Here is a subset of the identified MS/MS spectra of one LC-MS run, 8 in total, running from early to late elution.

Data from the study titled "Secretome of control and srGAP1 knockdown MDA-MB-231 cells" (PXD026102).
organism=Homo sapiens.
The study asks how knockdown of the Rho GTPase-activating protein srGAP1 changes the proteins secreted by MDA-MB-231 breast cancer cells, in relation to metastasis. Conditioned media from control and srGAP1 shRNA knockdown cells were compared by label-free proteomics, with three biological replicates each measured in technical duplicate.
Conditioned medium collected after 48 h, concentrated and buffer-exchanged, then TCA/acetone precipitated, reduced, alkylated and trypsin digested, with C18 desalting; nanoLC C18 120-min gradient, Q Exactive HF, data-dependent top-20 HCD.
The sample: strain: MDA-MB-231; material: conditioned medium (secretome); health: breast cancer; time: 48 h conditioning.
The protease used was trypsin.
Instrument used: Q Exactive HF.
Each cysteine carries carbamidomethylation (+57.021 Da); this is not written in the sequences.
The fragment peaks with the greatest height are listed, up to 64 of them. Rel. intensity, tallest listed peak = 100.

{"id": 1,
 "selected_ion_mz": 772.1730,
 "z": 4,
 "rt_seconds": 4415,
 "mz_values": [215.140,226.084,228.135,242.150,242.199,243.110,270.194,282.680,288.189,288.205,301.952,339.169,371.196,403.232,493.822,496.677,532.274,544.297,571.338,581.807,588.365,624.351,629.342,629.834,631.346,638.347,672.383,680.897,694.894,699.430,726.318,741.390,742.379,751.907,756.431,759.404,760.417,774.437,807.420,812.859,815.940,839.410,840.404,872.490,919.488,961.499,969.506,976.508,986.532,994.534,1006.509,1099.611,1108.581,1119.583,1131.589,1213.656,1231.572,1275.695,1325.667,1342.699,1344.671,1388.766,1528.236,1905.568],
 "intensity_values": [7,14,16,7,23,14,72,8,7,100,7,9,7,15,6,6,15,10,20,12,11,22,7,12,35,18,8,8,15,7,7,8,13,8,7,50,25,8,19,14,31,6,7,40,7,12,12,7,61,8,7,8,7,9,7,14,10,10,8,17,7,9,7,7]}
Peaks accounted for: 288.21 is y2 | 403.23 is y3 | 532.27 is y4 | 631.35 is y5 | 759.40 is y6 | 872.49 is y7 | 986.53 is y8 | 1099.61 is y9 | 1213.66 is y10 | 1342.70 is y11 | 270.19 is b2 | 571.34 is b5 | 699.43 is b6 | 581.81 is b10 2+ | 1275.70 is b11 | 638.35 is b11 2+ | 1388.77 is b12 | 694.89 is b12 2+ | 751.91 is b13 2+ | 815.94 is b14 2+ | 544.30 is b14 3+ | 741.39 is y6-H2O | 742.38 is y6-NH3 | 371.20 is y6-H2O 2+ | 969.51 is y8-NH3 | 1325.67 is y11-NH3 | 629.34 is b11-H2O 2+ | 629.83 is b11-NH3 2+ | 807.42 is b14-NH3 2+ | 242.20 is a2 | 228.14 is int. IN | 242.15 is int. QI | 243.11 is int. NQ
Top candidate: RIPGFKFDNSLINQIENLNIQVEDIR
Estimated probability: 99%
Alternatives: none close
From protein: Lysyl oxidase homolog 2 (LOXL2, Q9Y4K0) | Species: Homo sapiens

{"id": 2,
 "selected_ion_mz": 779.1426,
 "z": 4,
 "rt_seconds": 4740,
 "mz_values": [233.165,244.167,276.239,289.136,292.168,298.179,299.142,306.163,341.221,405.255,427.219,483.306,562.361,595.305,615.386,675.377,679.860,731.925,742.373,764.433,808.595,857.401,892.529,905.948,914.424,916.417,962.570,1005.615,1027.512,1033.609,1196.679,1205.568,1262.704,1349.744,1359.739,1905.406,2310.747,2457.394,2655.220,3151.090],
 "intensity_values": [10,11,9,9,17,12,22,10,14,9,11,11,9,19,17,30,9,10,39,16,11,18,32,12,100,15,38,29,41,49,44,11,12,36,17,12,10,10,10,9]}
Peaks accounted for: 595.31 is y4 | 742.37 is y5 | 857.40 is y6 | 914.42 is y7 | 1027.51 is y8 | 292.17 is b2 | 405.26 is b3 | 905.95 is b16 2+
Top candidate: YKIVSGDSENLFKAEEYILGDFCFLR
Estimated probability: 90%
Alternatives: none close
From protein: Protocadherin Fat 1 (FAT1, Q14517) | Species: Homo sapiens

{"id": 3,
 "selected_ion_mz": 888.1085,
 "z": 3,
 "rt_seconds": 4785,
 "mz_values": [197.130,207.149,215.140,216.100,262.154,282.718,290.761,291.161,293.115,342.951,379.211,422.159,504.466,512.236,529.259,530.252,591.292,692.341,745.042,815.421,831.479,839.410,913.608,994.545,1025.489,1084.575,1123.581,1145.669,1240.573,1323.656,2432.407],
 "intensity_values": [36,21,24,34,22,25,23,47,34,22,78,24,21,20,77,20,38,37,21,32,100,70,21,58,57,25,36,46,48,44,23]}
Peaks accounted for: 379.21 is y3 | 591.29 is y5 | 692.34 is y6 | 839.41 is y7 | 1025.49 is y8 | 1240.57 is y10 | 831.48 is b7 | 994.55 is b8 | 1123.58 is b9 | 1323.66 is b11 | 216.10 is int. SQ | 293.12 is int. YE | 422.16 is int. YEE
Top candidate: RLFTEALYEEAVSQWFTPDGFR
Estimated probability: 90%
Alternatives: none close
From protein: Protein-lysine N-trimethyltransferase SMYD5 (SMYD5, Q6GMV2) | Species: Homo sapiens

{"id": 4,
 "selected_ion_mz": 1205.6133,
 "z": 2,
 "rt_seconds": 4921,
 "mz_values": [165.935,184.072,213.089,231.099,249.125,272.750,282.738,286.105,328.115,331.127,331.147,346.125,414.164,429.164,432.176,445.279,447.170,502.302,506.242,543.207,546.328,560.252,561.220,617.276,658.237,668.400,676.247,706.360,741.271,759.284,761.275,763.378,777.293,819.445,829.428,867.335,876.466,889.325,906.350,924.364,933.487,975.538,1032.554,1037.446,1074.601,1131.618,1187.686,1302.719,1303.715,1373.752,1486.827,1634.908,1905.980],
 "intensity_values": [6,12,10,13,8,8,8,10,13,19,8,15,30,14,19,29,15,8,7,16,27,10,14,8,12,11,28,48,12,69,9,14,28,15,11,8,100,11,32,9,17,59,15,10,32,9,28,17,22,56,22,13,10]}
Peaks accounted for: 819.45 is y7 | 876.47 is y8 | 975.54 is y9 | 1373.75 is y12 | 867.34 is b7 | 1037.45 is b9 | 331.15 is int. CIG
Top candidate: NNLSYDCIGRLEVGTETIIDK
Estimated probability: 90%
Alternatives: none close
From protein: Hydroxymethylglutaryl-CoA synthase, cytoplasmic (HMGCS1, Q01581) | Species: Homo sapiens

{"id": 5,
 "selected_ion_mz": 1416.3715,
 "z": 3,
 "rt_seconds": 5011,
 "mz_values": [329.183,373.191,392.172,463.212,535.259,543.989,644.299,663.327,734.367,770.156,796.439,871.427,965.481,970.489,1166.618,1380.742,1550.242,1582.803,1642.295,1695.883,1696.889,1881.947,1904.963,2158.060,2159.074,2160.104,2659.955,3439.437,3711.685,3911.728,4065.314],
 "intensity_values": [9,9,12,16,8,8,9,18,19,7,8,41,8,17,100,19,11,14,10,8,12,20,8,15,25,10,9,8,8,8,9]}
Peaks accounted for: 392.17 is y3 | 463.21 is y4 | 663.33 is y6 | 734.37 is y7 | 871.43 is y8 | 970.49 is y9 | 1166.62 is y11 | 1380.74 is y13 | 1582.80 is y15 | 1695.88 is y16 | 1881.95 is y18 | 2158.06 is y20 | 329.18 is b3 | 965.48 is b8 | 373.19 is int. CLV | 1696.89 is y16 isotope | 2159.07 is y20 isotope
Top candidate: LTNTYCLVAIGGSENFYSVFEGELSDTIPVVHASIAGCR
Estimated probability: 90%
Alternatives: none close
From protein: Eukaryotic translation initiation factor 6 (EIF6, P56537) | Species: Homo sapiens

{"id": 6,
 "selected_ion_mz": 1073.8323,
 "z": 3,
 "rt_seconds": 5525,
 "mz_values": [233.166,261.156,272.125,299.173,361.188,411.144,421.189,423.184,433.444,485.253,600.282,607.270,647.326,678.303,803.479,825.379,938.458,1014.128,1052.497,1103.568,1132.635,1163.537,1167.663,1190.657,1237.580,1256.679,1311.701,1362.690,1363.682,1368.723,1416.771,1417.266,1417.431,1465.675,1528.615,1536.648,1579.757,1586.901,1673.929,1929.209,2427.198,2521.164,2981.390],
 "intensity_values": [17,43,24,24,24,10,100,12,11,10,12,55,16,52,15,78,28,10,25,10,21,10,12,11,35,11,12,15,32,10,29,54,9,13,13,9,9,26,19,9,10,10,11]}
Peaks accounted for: 261.16 is y3 | 421.19 is y4 | 607.27 is y5 | 678.30 is y6 | 825.38 is y7 | 938.46 is y8 | 1052.50 is y9 | 1237.58 is y11 | 1465.68 is y13 | 299.17 is b3 | 485.25 is b4 | 600.28 is b5 | 1528.62 is b13 | 1163.54 is y10-NH3
Top candidate: ALNWDSFNTGDCFILDLGQNIFAWCGGK
Estimated probability: 90%
Alternatives: none close
From protein: Macrophage-capping protein (CAPG, P40121) | Species: Homo sapiens

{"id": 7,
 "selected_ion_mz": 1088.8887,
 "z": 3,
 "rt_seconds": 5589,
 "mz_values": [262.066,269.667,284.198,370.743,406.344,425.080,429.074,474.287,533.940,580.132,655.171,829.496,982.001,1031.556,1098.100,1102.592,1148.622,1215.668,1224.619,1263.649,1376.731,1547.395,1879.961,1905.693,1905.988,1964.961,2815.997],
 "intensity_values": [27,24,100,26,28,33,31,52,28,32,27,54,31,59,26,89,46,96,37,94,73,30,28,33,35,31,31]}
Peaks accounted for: 474.29 is y3 | 829.50 is y6 | 1031.56 is y8 | 1102.59 is y9 | 1215.67 is y10 | 1879.96 is y15 | 284.20 is b3
Top candidate: VLAVNQENEQLM(+15.99)EDYEKLASDLLEWIR
Estimated probability: 90%
Alternatives: none close
From protein: Alpha-actinin-1 (ACTN1, P12814) | Species: Homo sapiens

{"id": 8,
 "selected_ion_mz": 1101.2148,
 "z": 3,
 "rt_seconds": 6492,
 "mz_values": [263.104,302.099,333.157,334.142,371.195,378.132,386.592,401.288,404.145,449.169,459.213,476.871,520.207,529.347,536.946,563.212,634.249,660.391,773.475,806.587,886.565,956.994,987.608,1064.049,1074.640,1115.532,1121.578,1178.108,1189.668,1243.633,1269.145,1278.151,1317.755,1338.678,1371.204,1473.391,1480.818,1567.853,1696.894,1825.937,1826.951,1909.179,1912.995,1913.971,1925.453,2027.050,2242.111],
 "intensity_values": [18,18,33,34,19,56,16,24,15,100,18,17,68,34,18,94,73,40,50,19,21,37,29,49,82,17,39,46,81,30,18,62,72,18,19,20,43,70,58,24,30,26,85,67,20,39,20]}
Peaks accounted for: 401.29 is y3 | 529.35 is y4 | 660.39 is y5 | 773.48 is y6 | 886.57 is y7 | 987.61 is y8 | 1074.64 is y9 | 1189.67 is y10 | 1317.76 is y11 | 1480.82 is y12 | 1567.85 is y13 | 302.10 is int. DDA | 334.14 is int. AFD | 371.20 is int. DAIA | 378.13 is int. FDD | 449.17 is int. AFDD | 459.21 is int. ELDT
Top candidate: TAFDDAIAELDTLNEDSYKDSTLIMQLLR
Estimated probability: 90%
Alternatives: none close
From protein: 14-3-3 protein gamma (YWHAG, P61981) | Species: Homo sapiens